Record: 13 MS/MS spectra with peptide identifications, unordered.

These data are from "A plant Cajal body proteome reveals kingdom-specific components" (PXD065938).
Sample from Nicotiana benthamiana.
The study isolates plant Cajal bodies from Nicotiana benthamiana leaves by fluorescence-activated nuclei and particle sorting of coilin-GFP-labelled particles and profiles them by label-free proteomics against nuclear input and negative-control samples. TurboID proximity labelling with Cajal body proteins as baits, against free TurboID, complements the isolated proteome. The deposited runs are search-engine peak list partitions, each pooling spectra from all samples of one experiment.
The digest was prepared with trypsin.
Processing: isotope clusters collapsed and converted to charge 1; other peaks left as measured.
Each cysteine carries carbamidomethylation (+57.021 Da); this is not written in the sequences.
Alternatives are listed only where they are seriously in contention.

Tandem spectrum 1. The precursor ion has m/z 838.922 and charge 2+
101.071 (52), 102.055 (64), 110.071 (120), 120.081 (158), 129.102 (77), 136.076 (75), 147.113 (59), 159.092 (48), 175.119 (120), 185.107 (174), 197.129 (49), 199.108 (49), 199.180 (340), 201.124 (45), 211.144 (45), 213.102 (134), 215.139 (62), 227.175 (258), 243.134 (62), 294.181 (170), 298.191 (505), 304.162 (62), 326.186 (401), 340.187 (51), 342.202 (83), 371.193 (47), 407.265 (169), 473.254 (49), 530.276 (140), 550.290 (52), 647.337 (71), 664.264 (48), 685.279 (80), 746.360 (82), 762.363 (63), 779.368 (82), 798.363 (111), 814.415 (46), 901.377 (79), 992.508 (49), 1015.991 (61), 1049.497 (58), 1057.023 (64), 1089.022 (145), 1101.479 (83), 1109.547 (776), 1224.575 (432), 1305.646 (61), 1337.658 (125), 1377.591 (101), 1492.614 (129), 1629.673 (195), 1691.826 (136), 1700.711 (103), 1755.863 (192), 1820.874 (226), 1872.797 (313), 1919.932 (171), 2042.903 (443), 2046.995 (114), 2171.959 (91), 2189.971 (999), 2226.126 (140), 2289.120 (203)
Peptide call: EPLIDPTLLCCAFK (confidence 0.98)
Mods: only the fixed ones | Calculated mass: 1675.8314 Da | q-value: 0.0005 | Measured neutral mass: 1675.829 Da
Fragment ions: 102.055: a1; 120.081: immonium F; 129.102: y1-H2O; 147.113: y1; 199.108: a2; 294.181: y2; 340.187: b3; 342.202: int(LID); 550.290: b5-H2O; 647.337: b6-H2O; 685.279: y5; 798.363: y6; 1109.547: y9; 1224.575: y10; 1337.658: y11

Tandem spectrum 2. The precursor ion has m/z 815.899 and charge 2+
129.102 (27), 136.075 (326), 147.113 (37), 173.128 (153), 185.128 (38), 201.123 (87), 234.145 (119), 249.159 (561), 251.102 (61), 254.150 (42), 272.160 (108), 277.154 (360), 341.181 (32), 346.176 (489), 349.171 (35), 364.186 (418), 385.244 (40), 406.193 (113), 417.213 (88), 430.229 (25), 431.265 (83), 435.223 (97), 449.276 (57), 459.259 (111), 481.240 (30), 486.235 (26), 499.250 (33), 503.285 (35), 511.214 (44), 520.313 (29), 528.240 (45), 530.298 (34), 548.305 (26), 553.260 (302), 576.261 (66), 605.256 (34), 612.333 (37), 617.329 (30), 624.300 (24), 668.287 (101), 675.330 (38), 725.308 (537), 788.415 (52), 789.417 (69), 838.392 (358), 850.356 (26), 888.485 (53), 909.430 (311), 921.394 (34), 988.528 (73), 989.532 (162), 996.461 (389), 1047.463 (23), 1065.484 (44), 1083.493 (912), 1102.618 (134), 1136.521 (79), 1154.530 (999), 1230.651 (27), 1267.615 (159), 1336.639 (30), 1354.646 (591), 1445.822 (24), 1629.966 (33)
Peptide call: LYSIASSALGDFGDSK (confidence 0.99)
Mods: none | Calculated mass: 1629.7886 Da | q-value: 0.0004 | Measured neutral mass: 1629.783 Da
Fragment ions: 129.102: y1-H2O; 136.075: immonium Y; 147.113: y1; 173.128: int(SI-CO); 185.128: int(IA); 201.123: int(SI); 234.145: y2; 249.159: a2; 251.102: int(YS); 254.150: int(SIA-H2O); 272.160: int(SIA); 277.154: b2; 346.176: b3-H2O; 349.171: y3; 364.186: b3; 406.193: y4; 435.223: int(YSIA); 459.259: b4-H2O; 520.313: a5; 530.298: b5-H2O; 548.305: b5; 553.260: y5; 617.329: b6-H2O; 668.287: y6; 725.308: y7; 838.392: y8; 888.485: b9-H2O; 909.430: y9; 996.461: y10; 1065.484: y11-H2O; 1083.493: y11; 1136.521: y12-H2O; 1154.530: y12; 1267.615: y13; 1336.639: y14-H2O; 1354.646: y14

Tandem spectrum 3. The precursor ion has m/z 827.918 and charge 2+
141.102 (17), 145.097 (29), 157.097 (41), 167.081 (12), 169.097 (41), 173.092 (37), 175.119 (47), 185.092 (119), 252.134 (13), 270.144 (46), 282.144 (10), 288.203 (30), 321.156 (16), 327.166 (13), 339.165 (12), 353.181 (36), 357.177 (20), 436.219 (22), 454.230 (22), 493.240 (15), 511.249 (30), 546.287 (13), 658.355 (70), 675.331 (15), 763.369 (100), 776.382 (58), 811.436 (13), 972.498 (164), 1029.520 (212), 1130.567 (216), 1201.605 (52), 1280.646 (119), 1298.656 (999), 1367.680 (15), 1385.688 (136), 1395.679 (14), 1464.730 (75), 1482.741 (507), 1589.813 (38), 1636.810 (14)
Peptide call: TAPSPATGPVTEEEIR (confidence 0.99)
Mods: none | Calculated mass: 1653.8210 Da | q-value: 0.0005 | Measured neutral mass: 1653.821 Da
Fragment ions: 141.102: int(AP-CO); 145.097: a2; 157.097: int(PS-CO); 167.081: int(PS-H2O); 169.097: int(AP); 173.092: b2; 175.119: y1; 185.092: int(PS); 252.134: b3-H2O; 270.144: b3; 282.144: int(PSP); 288.203: y2; 327.166: int(PATG); 339.165: b4-H2O; 353.181: int(APSP); 357.177: b4; 436.219: b5-H2O; 454.230: b5; 511.249: int(PSPATG); 546.287: y4; 675.331: y5; 776.382: y6; 972.498: y8; 1029.520: y9; 1130.567: y10; 1201.605: y11; 1280.646: y12-H2O; 1298.656: y12; 1367.680: y13-H2O; 1385.688: y13; 1464.730: y14-H2O; 1482.741: y14

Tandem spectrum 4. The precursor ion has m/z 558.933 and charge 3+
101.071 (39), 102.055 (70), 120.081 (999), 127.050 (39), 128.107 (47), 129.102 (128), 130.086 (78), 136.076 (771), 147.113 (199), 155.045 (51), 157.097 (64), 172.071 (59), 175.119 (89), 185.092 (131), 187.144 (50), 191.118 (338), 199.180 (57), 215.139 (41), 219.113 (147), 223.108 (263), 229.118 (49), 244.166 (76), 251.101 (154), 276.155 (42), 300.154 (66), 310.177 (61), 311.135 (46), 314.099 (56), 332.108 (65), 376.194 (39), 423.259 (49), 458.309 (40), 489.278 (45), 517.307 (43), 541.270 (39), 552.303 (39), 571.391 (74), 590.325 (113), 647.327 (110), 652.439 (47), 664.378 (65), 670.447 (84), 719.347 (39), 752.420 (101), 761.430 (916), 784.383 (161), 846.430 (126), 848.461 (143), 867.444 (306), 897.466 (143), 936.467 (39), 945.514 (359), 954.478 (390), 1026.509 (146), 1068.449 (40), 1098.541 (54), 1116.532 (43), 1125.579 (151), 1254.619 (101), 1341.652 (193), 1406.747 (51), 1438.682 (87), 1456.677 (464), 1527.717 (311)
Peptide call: FADSEVELHEEIEK (confidence 0.99)
Mods: none | Calculated mass: 1673.7784 Da | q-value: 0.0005 | Measured neutral mass: 1673.777 Da
Fragment ions: 102.055: immonium E; 120.081: immonium F; 129.102: y1-H2O; 130.086: y1-NH3; 147.113: y1; 191.118: a2; 219.113: b2; 276.155: y2; 314.099: int(DSE-H2O); 332.108: int(DSE); 647.327: y5; 784.383: y6; 897.466: y7; 1026.509: y8; 1125.579: y9; 1254.619: y10; 1341.652: y11; 1456.677: y12; 1527.717: y13

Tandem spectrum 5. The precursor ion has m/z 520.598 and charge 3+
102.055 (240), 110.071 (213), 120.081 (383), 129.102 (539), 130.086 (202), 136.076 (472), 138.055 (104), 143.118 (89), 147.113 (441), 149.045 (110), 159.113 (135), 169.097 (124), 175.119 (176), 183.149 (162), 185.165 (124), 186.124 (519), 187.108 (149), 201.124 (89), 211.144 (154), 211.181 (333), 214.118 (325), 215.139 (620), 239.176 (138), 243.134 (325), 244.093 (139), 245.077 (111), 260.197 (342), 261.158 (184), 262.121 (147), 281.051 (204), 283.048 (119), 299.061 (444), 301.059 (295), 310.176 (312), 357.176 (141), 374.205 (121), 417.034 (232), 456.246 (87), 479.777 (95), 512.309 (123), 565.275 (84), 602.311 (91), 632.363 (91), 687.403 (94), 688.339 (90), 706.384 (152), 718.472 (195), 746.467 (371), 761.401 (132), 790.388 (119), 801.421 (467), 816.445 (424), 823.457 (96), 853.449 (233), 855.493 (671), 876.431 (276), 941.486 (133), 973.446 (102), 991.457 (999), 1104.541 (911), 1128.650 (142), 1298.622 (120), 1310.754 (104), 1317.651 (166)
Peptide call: LENVIDDEDEKLK (confidence 0.99)
Mods: none | Calculated mass: 1558.7726 Da | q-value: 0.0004 | Measured neutral mass: 1558.772 Da
Fragment ions: 102.055: immonium E; 129.102: y1-H2O; 130.086: y1-NH3; 147.113: y1; 215.139: a2; 243.134: b2; 260.197: y2; 357.176: b3; 456.246: b4; 602.311: y10++; 632.363: y5; 761.401: y6; 876.431: y7; 973.446: y8-H2O; 991.457: y8; 1104.541: y9; 1317.651: y11

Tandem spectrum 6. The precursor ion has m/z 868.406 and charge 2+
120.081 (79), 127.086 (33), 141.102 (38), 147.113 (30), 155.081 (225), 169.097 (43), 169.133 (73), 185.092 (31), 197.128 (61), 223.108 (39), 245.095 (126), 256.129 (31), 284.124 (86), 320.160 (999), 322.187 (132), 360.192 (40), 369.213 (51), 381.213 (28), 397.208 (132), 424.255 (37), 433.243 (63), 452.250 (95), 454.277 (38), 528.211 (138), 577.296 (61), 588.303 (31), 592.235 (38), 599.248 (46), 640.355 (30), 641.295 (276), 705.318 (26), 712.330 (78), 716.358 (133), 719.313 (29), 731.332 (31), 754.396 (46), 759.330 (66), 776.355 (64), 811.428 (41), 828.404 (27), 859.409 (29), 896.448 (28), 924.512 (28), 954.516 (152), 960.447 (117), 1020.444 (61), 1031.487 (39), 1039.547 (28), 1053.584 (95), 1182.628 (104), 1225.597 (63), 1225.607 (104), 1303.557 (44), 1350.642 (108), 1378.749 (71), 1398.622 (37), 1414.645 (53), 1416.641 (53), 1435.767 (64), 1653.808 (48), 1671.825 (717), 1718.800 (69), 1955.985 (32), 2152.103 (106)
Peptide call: FSNNELAPM[+15.9949]PGEIPGF (confidence 0.90)
Mods: oxidation on M9 | Calculated mass: 1734.7923 Da | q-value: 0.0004 | Measured neutral mass: 1734.797 Da
Fragment ions: 120.081: immonium F; 223.108: y2; 284.124: int(PGE); 320.160: y3; 397.208: int(PGEI); 433.243: y4; 528.211: int(PM[+15.9949]PGE); 592.235: b5; 641.295: int(PM[+15.9949]PGEI); 705.318: b6; 716.358: y7; 759.330: b7-NH3; 776.355: b7; 896.448: y9-CH4SO; 960.447: y9; 1020.444: b9; 1031.487: y10; 1303.557: b12; 1398.622: b13-H2O; 1416.641: b13

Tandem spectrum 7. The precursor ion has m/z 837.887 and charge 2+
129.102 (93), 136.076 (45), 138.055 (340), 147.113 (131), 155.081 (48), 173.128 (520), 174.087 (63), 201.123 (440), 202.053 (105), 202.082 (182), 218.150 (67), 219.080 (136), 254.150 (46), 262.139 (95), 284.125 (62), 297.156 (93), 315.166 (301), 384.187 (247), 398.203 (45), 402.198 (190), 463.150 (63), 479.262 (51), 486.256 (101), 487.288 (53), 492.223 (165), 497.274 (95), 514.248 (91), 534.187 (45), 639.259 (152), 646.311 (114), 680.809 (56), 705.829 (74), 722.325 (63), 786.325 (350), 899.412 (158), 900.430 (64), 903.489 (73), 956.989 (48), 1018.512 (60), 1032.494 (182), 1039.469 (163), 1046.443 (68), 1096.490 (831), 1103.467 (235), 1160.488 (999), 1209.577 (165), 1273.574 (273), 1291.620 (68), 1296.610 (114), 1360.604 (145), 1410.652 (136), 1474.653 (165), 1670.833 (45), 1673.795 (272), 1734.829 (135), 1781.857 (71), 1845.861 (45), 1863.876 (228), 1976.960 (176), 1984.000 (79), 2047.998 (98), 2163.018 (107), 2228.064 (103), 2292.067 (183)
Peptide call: TVNSLGGM[+15.9949]IFM[+15.9949]CNAK (confidence 0.99)
Mods: oxidation on M8 and oxidation on M11 | Calculated mass: 1673.7575 Da | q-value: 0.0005 | Measured neutral mass: 1673.759 Da
Fragment ions: 129.102: y1-H2O; 147.113: y1; 173.128: a2; 174.087: int(NS-CO); 201.123: b2; 202.082: int(NS); 218.150: y2; 297.156: b3-H2O; 315.166: b3; 384.187: b4-H2O; 402.198: b4; 492.223: y4; 497.274: b5-H2O; 639.259: y5; 680.809: y12++; 722.325: y6-CH4SO; 786.325: y6; 899.412: y7; 1018.512: b10-H2O; 1039.469: y9-CH4SO; 1046.443: y8; 1096.490: y10-CH4SO; 1103.467: y9; 1160.488: y10; 1209.577: y11-CH4SO; 1273.574: y11; 1296.610: y12-CH4SO; 1360.604: y12; 1410.652: y13-CH4SO; 1474.653: y13

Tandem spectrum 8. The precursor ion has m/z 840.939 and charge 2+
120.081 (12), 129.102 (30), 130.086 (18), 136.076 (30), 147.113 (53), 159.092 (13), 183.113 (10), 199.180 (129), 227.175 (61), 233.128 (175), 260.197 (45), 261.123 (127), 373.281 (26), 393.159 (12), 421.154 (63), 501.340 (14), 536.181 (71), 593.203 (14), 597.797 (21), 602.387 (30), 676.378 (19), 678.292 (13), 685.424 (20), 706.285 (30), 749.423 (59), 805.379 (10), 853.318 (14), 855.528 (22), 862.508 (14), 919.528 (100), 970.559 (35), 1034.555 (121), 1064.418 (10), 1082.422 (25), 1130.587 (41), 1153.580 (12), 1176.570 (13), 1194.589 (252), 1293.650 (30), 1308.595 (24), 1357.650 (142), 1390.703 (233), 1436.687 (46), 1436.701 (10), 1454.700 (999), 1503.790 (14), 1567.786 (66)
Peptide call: ILPYCDGIM[+15.9949]TQLLK (confidence 0.99)
Mods: oxidation on M9 | Calculated mass: 1679.8627 Da | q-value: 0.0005 | Measured neutral mass: 1679.863 Da
Fragment ions: 129.102: y1-H2O; 130.086: y1-NH3; 136.076: immonium Y; 147.113: y1; 199.180: a2; 227.175: b2; 233.128: int(PY-CO); 260.197: y2; 261.123: int(PY); 373.281: y3; 421.154: int(PYC); 501.340: y4; 536.181: int(PYCD); 593.203: int(PYCDG); 597.797: y10++; 602.387: y5; 685.424: y6-CH4SO; 706.285: int(PYCDGI); 749.423: y6; 855.528: y8-CH4SO; 862.508: y7; 919.528: y8; 970.559: y9-CH4SO; 1034.555: y9; 1130.587: y10-CH4SO; 1176.570: y10-H2O; 1194.589: y10; 1293.650: y11-CH4SO; 1308.595: b11; 1357.650: y11; 1390.703: y12-CH4SO; 1436.687: y12-H2O; 1454.700: y12; 1503.790: y13-CH4SO; 1567.786: y13

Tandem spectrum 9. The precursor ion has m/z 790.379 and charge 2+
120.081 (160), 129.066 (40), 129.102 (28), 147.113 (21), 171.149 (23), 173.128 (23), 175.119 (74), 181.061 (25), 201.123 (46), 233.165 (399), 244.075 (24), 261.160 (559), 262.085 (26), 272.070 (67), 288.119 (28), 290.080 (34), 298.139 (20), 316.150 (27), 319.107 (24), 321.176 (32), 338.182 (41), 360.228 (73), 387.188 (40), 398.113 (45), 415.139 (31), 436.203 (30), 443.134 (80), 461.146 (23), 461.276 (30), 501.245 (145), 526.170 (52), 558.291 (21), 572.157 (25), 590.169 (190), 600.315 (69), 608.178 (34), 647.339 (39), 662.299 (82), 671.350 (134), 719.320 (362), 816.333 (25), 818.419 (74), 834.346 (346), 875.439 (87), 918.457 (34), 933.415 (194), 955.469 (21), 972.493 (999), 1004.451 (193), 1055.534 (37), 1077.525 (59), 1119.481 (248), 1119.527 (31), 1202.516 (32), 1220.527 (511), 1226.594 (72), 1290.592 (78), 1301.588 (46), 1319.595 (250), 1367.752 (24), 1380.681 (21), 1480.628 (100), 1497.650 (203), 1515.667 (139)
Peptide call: FLVTDAVDGPEDSSK (confidence 0.99)
Mods: none | Calculated mass: 1578.7413 Da | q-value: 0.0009 | Measured neutral mass: 1578.743 Da
Fragment ions: 120.081: immonium F; 129.102: y1-H2O; 147.113: y1; 173.128: int(VT-CO); 201.123: int(VT); 233.165: a2; 261.160: b2; 288.119: int(TDA); 298.139: int(VTD-H2O); 316.150: int(VTD); 321.176: y3; 360.228: b3; 387.188: int(VTDA); 436.203: y4; 461.276: b4; 558.291: b5-H2O; 647.339: b6; 662.299: y6; 719.320: y7; 816.333: y8-H2O; 834.346: y8; 918.457: b9; 933.415: y9; 1004.451: y10; 1119.481: y11; 1202.516: y12-H2O; 1220.527: y12; 1301.588: y13-H2O; 1319.595: y13

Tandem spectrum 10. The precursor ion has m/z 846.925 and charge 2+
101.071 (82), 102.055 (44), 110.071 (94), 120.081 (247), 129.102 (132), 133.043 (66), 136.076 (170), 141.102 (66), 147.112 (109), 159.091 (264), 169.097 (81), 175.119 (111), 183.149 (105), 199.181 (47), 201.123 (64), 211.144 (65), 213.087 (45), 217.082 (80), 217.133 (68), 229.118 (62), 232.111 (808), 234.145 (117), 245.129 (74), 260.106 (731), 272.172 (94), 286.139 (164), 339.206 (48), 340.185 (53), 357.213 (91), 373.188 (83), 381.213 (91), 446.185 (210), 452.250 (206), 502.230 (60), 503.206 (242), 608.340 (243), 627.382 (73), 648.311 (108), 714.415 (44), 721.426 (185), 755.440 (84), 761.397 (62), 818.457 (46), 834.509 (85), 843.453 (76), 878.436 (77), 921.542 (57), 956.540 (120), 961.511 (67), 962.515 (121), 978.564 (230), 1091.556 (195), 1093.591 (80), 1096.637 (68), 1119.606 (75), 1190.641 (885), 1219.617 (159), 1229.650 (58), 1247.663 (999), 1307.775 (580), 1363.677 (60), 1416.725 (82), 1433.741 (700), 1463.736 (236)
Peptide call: CVWGPDGSILGVAFSK (confidence 0.99)
Mods: only the fixed ones | Calculated mass: 1691.8341 Da | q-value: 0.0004 | Measured neutral mass: 1691.835 Da
Fragment ions: 120.081: immonium F; 129.102: y1-H2O; 133.043: a1; 147.112: y1; 159.091: immonium W; 201.123: int(SI); 213.087: int(PD); 232.111: a2; 234.145: y2; 260.106: b2; 381.213: y3; 446.185: b3; 452.250: y4; 503.206: b4; 608.340: y6; 721.426: y7; 834.509: y8; 921.542: y9; 978.564: y10; 1093.591: y11; 1190.641: y12; 1229.650: y13-H2O; 1247.663: y13; 1416.725: y14-NH3; 1433.741: y14

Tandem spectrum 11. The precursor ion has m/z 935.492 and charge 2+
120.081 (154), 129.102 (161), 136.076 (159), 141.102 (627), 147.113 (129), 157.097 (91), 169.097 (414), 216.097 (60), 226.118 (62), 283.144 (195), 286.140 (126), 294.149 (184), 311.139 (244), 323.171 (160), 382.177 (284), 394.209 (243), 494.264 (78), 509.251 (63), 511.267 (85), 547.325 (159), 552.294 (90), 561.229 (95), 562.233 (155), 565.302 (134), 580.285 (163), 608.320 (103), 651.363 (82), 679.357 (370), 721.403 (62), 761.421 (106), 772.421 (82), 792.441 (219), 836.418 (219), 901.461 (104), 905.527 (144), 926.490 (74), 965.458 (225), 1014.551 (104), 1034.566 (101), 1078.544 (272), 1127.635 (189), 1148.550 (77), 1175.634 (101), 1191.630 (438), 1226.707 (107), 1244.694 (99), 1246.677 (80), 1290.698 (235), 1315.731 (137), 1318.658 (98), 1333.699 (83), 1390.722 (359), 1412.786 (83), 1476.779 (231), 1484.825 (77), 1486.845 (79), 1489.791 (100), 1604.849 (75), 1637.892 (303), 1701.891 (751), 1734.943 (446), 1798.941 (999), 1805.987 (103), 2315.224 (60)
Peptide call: APPGAWVLIEGVDASIM[+15.9949]K (confidence 0.99)
Mods: oxidation on M17 | Calculated mass: 1868.9706 Da | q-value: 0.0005 | Measured neutral mass: 1868.969 Da
Fragment ions: 129.102: y1-H2O; 141.102: a2; 147.113: y1; 157.097: int(GV); 169.097: b2; 226.118: int(PGA); 286.140: int(EGV); 294.149: y2; 323.171: b4; 394.209: b5; 494.264: y4; 509.251: int(PPGAW); 511.267: int(PGAWV); 552.294: a6; 565.302: y5; 580.285: b6; 608.320: int(PPGAWV); 651.363: a7; 679.357: b7; 772.421: y8-CH4SO; 792.441: b8; 836.418: y8; 901.461: y9-CH4SO; 905.527: b9; 926.490: precursor-H2O++; 965.458: y9; 1014.551: y10-CH4SO; 1034.566: b10; 1078.544: y10; 1127.635: y11-CH4SO; 1191.630: y11; 1226.707: y12-CH4SO; 1290.698: y12; 1412.786: y13-CH4SO; 1476.779: y13; 1604.849: y15; 1637.892: y16-CH4SO; 1701.891: y16; 1734.943: y17-CH4SO; 1798.941: y17

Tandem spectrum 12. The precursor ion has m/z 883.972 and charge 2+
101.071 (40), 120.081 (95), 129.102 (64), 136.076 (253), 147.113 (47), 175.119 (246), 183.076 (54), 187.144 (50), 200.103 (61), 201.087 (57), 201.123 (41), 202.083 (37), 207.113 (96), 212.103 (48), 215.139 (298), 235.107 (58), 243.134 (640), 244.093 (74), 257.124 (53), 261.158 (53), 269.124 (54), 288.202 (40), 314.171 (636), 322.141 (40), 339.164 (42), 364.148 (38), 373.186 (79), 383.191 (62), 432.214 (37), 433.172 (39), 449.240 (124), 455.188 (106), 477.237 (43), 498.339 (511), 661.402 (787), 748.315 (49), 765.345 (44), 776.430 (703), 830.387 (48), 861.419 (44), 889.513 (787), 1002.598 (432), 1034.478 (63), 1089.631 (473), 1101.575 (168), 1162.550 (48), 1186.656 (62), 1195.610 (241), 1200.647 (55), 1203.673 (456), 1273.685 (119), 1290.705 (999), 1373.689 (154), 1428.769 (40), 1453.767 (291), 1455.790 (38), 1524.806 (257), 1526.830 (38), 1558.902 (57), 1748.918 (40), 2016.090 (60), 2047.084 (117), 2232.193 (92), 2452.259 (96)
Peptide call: LEAYSNSLIDYPLIR (confidence 0.99)
Mods: none | Calculated mass: 1765.9251 Da | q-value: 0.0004 | Measured neutral mass: 1765.929 Da
Fragment ions: 136.076: immonium Y; 175.119: y1; 183.076: int(EA-H2O); 201.087: int(EA); 201.123: int(SL); 202.083: int(SN); 207.113: int(AY-CO); 215.139: a2; 235.107: int(AY); 243.134: b2; 288.202: y2; 314.171: b3; 322.141: int(AYS); 364.148: int(EAY); 449.240: a4; 477.237: b4; 498.339: y4; 661.402: y5; 748.315: b7-NH3; 765.345: b7; 776.430: y6; 889.513: y7; 1002.598: y8; 1089.631: y9; 1186.656: y10-NH3; 1203.673: y10; 1273.685: y11-NH3; 1290.705: y11; 1453.767: y12; 1524.806: y13

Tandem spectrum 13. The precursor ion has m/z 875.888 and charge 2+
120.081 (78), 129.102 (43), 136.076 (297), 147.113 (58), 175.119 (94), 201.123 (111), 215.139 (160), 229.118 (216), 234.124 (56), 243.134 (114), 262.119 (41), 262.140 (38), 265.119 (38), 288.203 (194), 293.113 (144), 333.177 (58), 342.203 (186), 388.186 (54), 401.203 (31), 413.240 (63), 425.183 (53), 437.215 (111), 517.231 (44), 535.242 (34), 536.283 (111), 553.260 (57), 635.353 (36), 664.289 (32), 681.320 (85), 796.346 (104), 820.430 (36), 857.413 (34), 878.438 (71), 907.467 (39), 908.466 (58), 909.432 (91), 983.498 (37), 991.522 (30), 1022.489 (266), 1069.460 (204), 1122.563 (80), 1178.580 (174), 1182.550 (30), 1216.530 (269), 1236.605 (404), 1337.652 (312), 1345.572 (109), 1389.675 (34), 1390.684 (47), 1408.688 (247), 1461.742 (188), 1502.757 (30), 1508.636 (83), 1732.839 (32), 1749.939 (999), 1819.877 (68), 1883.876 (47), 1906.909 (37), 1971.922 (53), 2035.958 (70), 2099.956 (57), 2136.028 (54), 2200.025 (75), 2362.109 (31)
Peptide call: ELYEFCLDQGYADK (confidence 0.99)
Mods: only the fixed ones | Calculated mass: 1749.7556 Da | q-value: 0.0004 | Measured neutral mass: 1749.761 Da
Fragment ions: 120.081: immonium F; 129.102: y1-H2O; 136.076: immonium Y; 147.113: y1; 215.139: a2; 243.134: b2; 262.140: y2; 333.177: y3; 388.186: b3-H2O; 517.231: b4-H2O; 535.242: b4; 553.260: y5; 681.320: y6; 796.346: y7; 909.432: y8; 1069.460: y9; 1216.530: y10; 1345.572: y11; 1508.636: y12